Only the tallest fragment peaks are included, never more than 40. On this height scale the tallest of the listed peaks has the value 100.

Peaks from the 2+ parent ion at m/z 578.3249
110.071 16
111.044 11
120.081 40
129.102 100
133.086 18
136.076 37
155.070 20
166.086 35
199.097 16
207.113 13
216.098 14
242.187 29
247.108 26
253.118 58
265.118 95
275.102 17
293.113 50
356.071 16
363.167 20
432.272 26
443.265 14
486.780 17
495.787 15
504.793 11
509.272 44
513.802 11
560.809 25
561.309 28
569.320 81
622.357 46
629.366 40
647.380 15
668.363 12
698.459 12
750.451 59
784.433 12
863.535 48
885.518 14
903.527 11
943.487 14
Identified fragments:
120.081 immonium F
136.076 immonium Y
166.086 y1
216.098 QS internal
242.187 LK internal
253.118 y2
265.118 a2
275.102 b2-H2O
293.113 b2
363.167 y3-H2O
432.272 y7(2+)
443.265 b7-H2O(2+)
486.780 b8-H2O(2+)
495.787 b8(2+)
504.793 y8-H2O(2+)
509.272 y4
513.802 y8(2+)
569.320 parent-H2O(2+)
622.357 y5
629.366 b5-H2O
647.380 b5
750.451 y6
863.535 y7
885.518 b7-H2O
903.527 b7
Best match: EYLKIKQSF, 99%
Modified residues: none; Calculated mass: 1154.6336 Da; Share of listed intensity explained: 71%; Precursor neutral mass: 1154.635 Da; Residues the ladder does not order: K6-Q7

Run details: Organism of origin: Homo sapiens. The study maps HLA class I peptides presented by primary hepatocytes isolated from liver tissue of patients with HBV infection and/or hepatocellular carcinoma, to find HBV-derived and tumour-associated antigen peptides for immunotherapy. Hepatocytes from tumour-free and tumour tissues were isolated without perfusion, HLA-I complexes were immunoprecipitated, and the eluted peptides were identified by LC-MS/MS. The sample: extract: HLA-I bound peptides (immunoprecipitation). No protease was added before measurement. How were the spectra acquired? On Orbitrap Fusion Lumos, using HCD.